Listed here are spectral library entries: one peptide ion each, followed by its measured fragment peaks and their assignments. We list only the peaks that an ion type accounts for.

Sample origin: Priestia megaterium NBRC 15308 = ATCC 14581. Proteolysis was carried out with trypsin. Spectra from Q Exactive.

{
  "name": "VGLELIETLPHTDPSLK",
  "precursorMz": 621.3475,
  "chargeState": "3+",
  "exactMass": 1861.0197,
  "data": [[129.102,29,"a2"],[130.086,16,"y1-NH3"],[147.113,19,"y1"],[157.097,9,"b2"],[242.185,4,"a3"],[260.197,12,"y2"],[270.181,9,"b3"],[280.165,13,"internal-PSL-H2O"],[298.177,6,"internal-PSL"],[300.155,24,"internal-GLE"],[326.171,18,"internal-IET-H2O"],[344.181,10,"internal-IET"],[347.226,4,"y3"],[354.140,9,"internal-HTD"],[356.215,16,"internal-LEL"],[390.205,4,"y7-H2O++"],[399.215,2,"y7++"],[413.239,7,"internal-GLEL"],[426.271,18,"y4-H2O"],[444.281,100,"y4"],[451.193,58,"internal-PHTD"],[660.355,7,"y6"],[797.415,7,"y7"],[876.458,9,"y8-H2O"],[894.469,68,"y8"],[1108.594,9,"y10"],[1237.650,3,"y11"]]
}
Confidence: 99%

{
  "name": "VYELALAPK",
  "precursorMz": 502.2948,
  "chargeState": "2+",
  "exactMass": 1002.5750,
  "data": [[70.066,4,"imm P"],[72.081,66,"imm V"],[84.045,1,"imm E-H2O"],[84.081,7,"imm K-NH3"],[86.097,12,"imm L/I"],[129.102,8,"y1-H2O"],[130.086,3,"y1-NH3"],[136.076,100,"imm Y"],[147.113,6,"y1"],[157.133,1,"internal-LA-CO"],[169.097,1,"internal-AP"],[185.128,2,"internal-LA"],[226.155,5,"y2-H2O"],[235.144,50,"a2"],[243.132,1,"internal-EL"],[244.165,16,"y2"],[263.139,8,"b2"],[265.118,3,"internal-YE-CO"],[293.112,3,"internal-YE"],[296.160,1,"internal-ELA-H2O"],[314.170,3,"internal-ELA"],[315.202,5,"y3"],[428.287,1,"y4"],[499.324,2,"y5"],[612.407,3,"y6"],[741.450,2,"y7"]]
}
Confidence: 99%

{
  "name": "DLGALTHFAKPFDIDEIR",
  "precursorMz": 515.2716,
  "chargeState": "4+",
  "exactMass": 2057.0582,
  "data": [[157.133,4,"internal-AL-CO"],[158.092,3,"y1-NH3"],[175.119,13,"y1"],[185.129,1,"internal-AL"],[187.143,1,"internal-LT-CO"],[197.128,5,"internal-LT-H2O"],[200.139,3,"internal-AK"],[201.123,100,"a2"],[215.138,4,"internal-LT"],[217.133,12,"internal-PF-CO"],[221.104,2,"internal-TH-H2O"],[229.118,8,"b2"],[239.113,10,"internal-TH"],[242.149,4,"internal-LGA"],[245.077,1,"internal-DE"],[245.129,5,"internal-PF"],[257.139,7,"internal-HF-CO"],[268.129,2,"b3-H2O"],[271.176,3,"y2-NH3"],[285.134,17,"internal-HF"],[288.203,42,"y2"],[343.197,2,"internal-GALT"],[352.196,2,"b10+++"],[356.173,2,"internal-HFA"],[358.160,2,"internal-IDE"],[360.156,8,"internal-PFD"],[386.181,7,"internal-THF"],[399.235,2,"y3-H2O"],[417.245,17,"y3"],[457.220,3,"internal-THFA"],[484.269,2,"internal-HFAK"],[496.593,4,"y12+++"],[532.273,14,"y4"],[588.263,1,"internal-PFDID"],[645.356,24,"y5"],[698.359,4,"b13-H2O++"],[760.383,21,"y6"],[907.450,13,"y7"],[1004.504,44,"y8"],[1132.600,4,"y9"],[1203.640,5,"y10"],[1350.707,3,"y11"]]
}
Confidence: 99%

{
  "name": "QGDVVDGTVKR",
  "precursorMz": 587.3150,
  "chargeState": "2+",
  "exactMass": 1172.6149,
  "data": [[84.045,21,"imm Q-NH3"],[84.081,12,"imm K-NH3"],[88.040,8,"imm D"],[101.071,10,"a1"],[112.087,3,"imm R-NH3"],[158.092,8,"a2"],[168.077,23,"b2-H2O"],[169.060,12,"b2-NH3"],[171.149,3,"internal-VV-CO"],[173.128,2,"internal-TV-CO"],[175.119,60,"y1"],[186.087,14,"b2"],[187.107,16,"internal-DV-CO"],[199.144,2,"internal-VV"],[201.122,2,"internal-TV"],[215.102,4,"internal-DV"],[228.170,3,"internal-VK"],[256.093,6,"internal-DGT-H2O"],[272.124,5,"internal-GDV"],[274.103,2,"internal-DGT"],[283.103,50,"b3-H2O"],[284.086,25,"b3-NH3"],[286.186,5,"y2-NH3"],[301.114,14,"b3"],[303.212,7,"y2"],[338.192,6,"y6++"],[372.188,3,"a4"],[378.721,2,"y7-H2O++"],[382.171,18,"b4-H2O"],[383.154,20,"b4-NH3"],[400.184,2,"b4"],[402.280,6,"y3"],[481.237,5,"b5-H2O"],[482.227,3,"b5-NH3"],[503.329,3,"y4"],[542.340,3,"y5-H2O"],[543.326,7,"y5-NH3"],[560.351,100,"y5"],[596.267,9,"b6-H2O"],[657.360,7,"y6-H2O"],[675.378,57,"y6"],[756.439,2,"y7-H2O"],[757.424,2,"y7-NH3"],[774.445,40,"y7"],[873.508,5,"y8"],[988.537,3,"y9"]]
}
Confidence: 99%